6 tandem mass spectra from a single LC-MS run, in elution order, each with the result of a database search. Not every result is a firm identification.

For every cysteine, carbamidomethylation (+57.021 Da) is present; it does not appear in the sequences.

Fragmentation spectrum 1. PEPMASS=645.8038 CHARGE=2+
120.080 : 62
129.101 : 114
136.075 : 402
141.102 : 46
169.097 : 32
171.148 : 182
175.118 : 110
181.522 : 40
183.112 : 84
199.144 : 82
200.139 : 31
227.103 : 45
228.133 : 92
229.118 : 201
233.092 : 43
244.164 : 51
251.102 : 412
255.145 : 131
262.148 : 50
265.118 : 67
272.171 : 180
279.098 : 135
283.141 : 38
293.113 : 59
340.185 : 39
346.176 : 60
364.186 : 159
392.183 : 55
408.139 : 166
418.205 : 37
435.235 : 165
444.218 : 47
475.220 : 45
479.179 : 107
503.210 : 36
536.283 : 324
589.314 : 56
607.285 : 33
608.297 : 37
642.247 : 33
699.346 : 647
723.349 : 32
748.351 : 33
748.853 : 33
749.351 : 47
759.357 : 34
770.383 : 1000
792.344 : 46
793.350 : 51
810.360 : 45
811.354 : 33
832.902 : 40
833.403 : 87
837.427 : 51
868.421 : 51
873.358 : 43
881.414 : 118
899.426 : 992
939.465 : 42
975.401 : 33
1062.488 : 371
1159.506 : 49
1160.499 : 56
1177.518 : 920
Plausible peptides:
1. IN(+0.98)YEAYTYPR (moderate, 80%)
2. LN(+0.98)YEAYTYPR (very low, 15%)
Mass alone cannot separate the I and L versions.
Assigned peaks (first sequence): 175.12 = y1, 272.17 = y2, 435.24 = y3, 536.28 = y4, 699.35 = y5, 770.38 = y6, 899.43 = y7, 1062.49 = y8, 1177.52 = y9, 229.12 = b2, 392.18 = b3, 255.15 = y2-NH3, 418.21 = y3-NH3, 881.41 = y7-H2O, 1159.51 = y9-H2O, 1160.50 = y9-NH3, 503.21 = b4-H2O, 364.19 = a3, 251.10 = int(N(+0.98)Y-CO), 265.12 = int(YT), 279.10 = int(N(+0.98)Y), 293.11 = int(YE), 408.14 = int(N(+0.98)YE), 479.18 = int(N(+0.98)YEA), 136.08 = imm Y

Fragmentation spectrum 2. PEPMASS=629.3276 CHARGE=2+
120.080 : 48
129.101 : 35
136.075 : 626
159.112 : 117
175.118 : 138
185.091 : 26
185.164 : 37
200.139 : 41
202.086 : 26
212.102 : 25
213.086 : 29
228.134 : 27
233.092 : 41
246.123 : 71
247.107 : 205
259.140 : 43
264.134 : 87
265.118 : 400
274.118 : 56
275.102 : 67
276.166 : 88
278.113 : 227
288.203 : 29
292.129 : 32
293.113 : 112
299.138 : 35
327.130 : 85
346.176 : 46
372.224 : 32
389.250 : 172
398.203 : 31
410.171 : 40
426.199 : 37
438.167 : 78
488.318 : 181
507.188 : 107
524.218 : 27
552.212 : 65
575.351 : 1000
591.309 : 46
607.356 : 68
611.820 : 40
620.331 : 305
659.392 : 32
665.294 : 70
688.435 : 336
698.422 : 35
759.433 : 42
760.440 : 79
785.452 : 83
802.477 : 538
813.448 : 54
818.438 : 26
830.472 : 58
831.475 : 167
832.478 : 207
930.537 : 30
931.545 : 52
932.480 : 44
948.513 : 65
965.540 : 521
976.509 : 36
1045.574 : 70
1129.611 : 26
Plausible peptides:
1. Q(+0.98)YYNISVLTR (very high, 98%)
Calculated mass: 1256.6401 Da; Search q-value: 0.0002
Assigned peaks: 175.12 = y1, 276.17 = y2, 389.25 = y3, 488.32 = y4, 575.35 = y5, 688.44 = y6, 802.48 = y7, 965.54 = y8, 293.11 = b2, 259.14 = y2-NH3, 372.22 = y3-NH3, 785.45 = y7-NH3, 948.51 = y8-NH3, 275.10 = b2-H2O, 438.17 = b3-H2O, 552.21 = b4-H2O, 665.29 = b5-H2O, 265.12 = a2, 200.14 = int(NI-CO), 228.13 = int(NI), 278.11 = int(YN), 136.08 = imm Y

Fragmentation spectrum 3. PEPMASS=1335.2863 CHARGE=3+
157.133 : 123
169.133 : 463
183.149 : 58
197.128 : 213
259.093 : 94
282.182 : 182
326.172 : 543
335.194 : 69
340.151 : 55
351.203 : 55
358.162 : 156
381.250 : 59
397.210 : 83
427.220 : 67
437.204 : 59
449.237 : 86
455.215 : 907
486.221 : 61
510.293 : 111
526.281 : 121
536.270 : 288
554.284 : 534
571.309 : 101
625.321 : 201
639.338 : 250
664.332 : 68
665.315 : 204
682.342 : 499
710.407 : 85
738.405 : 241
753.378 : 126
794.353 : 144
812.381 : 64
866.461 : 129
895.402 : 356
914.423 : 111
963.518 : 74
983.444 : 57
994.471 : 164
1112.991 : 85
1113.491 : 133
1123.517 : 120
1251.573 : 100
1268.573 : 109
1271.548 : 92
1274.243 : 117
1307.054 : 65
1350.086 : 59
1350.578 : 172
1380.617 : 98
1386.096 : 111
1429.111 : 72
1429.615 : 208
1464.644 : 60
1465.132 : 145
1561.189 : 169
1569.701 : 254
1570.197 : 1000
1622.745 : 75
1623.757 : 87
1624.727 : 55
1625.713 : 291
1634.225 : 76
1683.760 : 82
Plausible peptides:
1. ALPVEEVQPLASASASNDGSDVEN(+0.98)NKEQEVTEESNTSK (low, 45%)
2. ALPVEEVQPLASASASNDGSDVENN(+0.98)KEQEVTEESNTSK (low, 45%)
The site of the modification is ambiguous.
Assigned peaks (first sequence): 335.19 = y3, 449.24 = y4, 536.27 = y5, 665.32 = y6, 794.35 = y7, 895.40 = y8, 994.47 = y9, 1123.52 = y10, 1251.57 = y11, 1380.62 = y12, 1622.75 = y14, 983.44 = y17++, 1112.99 = y20++, 1350.09 = y25++, 1429.11 = y27++, 1569.70 = y30++, 282.18 = b3, 381.25 = b4, 510.29 = b5, 639.34 = b6, 738.41 = b7, 866.46 = b8, 963.52 = b9, 1561.19 = y30-NH3++, 1624.73 = y31-H2O++, 157.13 = a2, 710.41 = a7, 326.17 = int(PVE), 340.15 = int(VEE-H2O), 358.16 = int(VEE), 455.22 = int(PVEE), 486.22 = int(EEVQ), 554.28 = int(PVEEV), 682.34 = int(PVEEVQ), 1113.49 = y20++ isotope, 1350.58 = y25++ isotope, 1429.62 = y27++ isotope, 1623.76 = y14 isotope

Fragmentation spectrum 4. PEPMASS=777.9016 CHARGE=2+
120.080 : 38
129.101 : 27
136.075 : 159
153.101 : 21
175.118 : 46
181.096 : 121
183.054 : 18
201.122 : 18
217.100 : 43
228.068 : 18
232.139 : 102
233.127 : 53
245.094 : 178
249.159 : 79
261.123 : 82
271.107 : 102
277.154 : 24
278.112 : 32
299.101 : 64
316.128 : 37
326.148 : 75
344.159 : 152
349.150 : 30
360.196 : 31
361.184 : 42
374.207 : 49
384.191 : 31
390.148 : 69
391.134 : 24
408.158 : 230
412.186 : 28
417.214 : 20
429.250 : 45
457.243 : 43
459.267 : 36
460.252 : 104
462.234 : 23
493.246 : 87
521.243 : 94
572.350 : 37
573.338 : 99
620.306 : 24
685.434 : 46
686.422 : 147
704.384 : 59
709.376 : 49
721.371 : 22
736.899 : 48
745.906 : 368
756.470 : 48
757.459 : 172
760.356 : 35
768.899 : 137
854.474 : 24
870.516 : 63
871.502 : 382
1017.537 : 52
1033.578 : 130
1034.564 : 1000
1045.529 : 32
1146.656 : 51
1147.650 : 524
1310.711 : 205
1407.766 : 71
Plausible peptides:
1. M(+15.99)PYIYNALIVQ(+0.98)GR (high, 95%)
Calculated mass: 1553.7912 Da; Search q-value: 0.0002
Assigned peaks: 175.12 = y1, 232.14 = y2, 361.18 = y3, 460.25 = y4, 573.34 = y5, 686.42 = y6, 757.46 = y7, 871.50 = y8, 1034.56 = y9, 1147.65 = y10, 1310.71 = y11, 1407.77 = y12, 704.38 = y12++, 245.09 = b2, 408.16 = b3, 521.24 = b4, 344.16 = y3-NH3, 854.47 = y8-NH3, 1017.54 = y9-NH3, 181.10 = b2-CH4SO, 390.15 = b3-H2O, 457.24 = b4-CH4SO, 620.31 = b5-CH4SO, 217.10 = a2, 493.25 = a4, 745.91 = parent-CH4SO++, 768.90 = parent-H2O++, 233.13 = int(PY-CO), 249.16 = int(YI-CO), 261.12 = int(PY), 277.15 = int(YI), 278.11 = int(YN), 349.15 = int(YNA), 374.21 = int(PYI), 462.23 = int(IYNA), 136.08 = imm Y

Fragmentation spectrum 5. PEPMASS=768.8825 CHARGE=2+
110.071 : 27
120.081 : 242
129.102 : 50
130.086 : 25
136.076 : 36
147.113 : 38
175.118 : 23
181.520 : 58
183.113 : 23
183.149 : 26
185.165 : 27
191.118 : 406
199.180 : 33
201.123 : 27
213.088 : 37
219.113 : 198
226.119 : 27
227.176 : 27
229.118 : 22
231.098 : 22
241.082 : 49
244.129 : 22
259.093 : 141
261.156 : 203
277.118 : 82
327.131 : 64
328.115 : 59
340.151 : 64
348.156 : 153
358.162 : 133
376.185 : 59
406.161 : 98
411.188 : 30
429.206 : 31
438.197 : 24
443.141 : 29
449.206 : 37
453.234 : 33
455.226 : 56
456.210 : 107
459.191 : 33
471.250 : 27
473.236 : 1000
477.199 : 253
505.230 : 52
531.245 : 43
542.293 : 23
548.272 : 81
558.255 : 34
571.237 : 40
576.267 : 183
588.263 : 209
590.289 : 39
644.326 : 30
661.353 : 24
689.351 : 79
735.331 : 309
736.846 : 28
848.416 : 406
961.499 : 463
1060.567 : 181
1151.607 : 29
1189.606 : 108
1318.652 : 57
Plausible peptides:
1. AFEEVILFDPN(+0.98)NK (high, 95%)
Calculated mass: 1535.7508 Da; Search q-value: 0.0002; Taxon: Pisum sativum
Assigned peaks: 147.11 = y1, 261.16 = y2, 376.19 = y3, 473.24 = y4, 588.26 = y5, 735.33 = y6, 848.42 = y7, 961.50 = y8, 1060.57 = y9, 1189.61 = y10, 1318.65 = y11, 219.11 = b2, 348.16 = b3, 477.20 = b4, 576.27 = b5, 689.35 = b6, 129.10 = y1-H2O, 130.09 = y1-NH3, 244.13 = y2-NH3, 455.23 = y4-H2O, 456.21 = y4-NH3, 571.24 = y5-NH3, 459.19 = b4-H2O, 558.26 = b5-H2O, 191.12 = a2, 449.21 = a4, 548.27 = a5, 661.35 = a6, 199.18 = int(IL-CO), 201.12 = int(EV-CO), 213.09 = int(DP), 227.18 = int(IL), 229.12 = int(EV), 231.10 = int(EE-CO), 241.08 = int(EE-H2O), 259.09 = int(EE), 277.12 = int(FE), 327.13 = int(PN(+0.98)N), 328.12 = int(DPN(+0.98)), 340.15 = int(EEV-H2O), 358.16 = int(EEV), 406.16 = int(FEE), 505.23 = int(FEEV), 120.08 = imm F

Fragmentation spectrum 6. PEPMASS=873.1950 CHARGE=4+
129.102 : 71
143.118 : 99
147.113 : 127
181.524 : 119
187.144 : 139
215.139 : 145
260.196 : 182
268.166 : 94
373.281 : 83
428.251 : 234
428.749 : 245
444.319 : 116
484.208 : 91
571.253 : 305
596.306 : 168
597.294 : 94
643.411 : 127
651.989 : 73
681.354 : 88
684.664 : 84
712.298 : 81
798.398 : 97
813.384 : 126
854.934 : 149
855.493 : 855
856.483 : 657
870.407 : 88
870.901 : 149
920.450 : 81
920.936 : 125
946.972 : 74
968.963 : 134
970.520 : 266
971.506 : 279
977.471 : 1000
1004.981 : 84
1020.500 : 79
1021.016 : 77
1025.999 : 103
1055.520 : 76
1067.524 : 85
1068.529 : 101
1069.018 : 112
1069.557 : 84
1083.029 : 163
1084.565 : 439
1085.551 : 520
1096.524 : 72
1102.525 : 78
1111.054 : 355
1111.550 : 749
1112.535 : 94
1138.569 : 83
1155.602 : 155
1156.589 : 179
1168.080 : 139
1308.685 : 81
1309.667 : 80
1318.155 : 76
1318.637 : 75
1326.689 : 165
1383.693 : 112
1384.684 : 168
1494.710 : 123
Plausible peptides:
1. ITNGLDLEDKFHPGGPFDPLGLAN(+0.98)DPDQAAILK (low, 60%)
2. ITN(+0.98)GLDLEDKFHPGGPFDPLGLANDPDQAAILK (very low, 10%)
The site of the modification is ambiguous.
Assigned peaks (first sequence): 147.11 = y1, 260.20 = y2, 373.28 = y3, 187.14 = y3++, 444.32 = y4, 643.41 = y6, 855.49 = y8, 428.25 = y8++, 970.52 = y9, 1085.55 = y10, 1156.59 = y11, 1326.69 = y13, 215.14 = b2, 1383.69 = b12, 977.47 = b18++, 651.99 = b18+++, 1026.00 = b19++, 1111.05 = b21++, 129.10 = y1-H2O, 1068.53 = y10-NH3, 1138.57 = y11-H2O, 1308.69 = y13-H2O, 1309.67 = y13-NH3, 596.31 = b6-H2O, 597.29 = b6-NH3, 968.96 = b18-NH3++, 268.17 = int(PLG), 571.25 = int(PGGPFD), 428.75 = y8++ isotope, 1111.55 = b21++ isotope

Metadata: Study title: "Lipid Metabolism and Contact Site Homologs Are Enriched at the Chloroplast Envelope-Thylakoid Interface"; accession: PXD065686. The biological source of the sample is Lathyrus oleraceus. Sample conditions: material: chloroplast membrane fraction; extract: sucrose gradient membrane fraction, in-gel tryptic digest. Proteolysis was carried out with trypsin. Measured on Orbitrap Eclipse.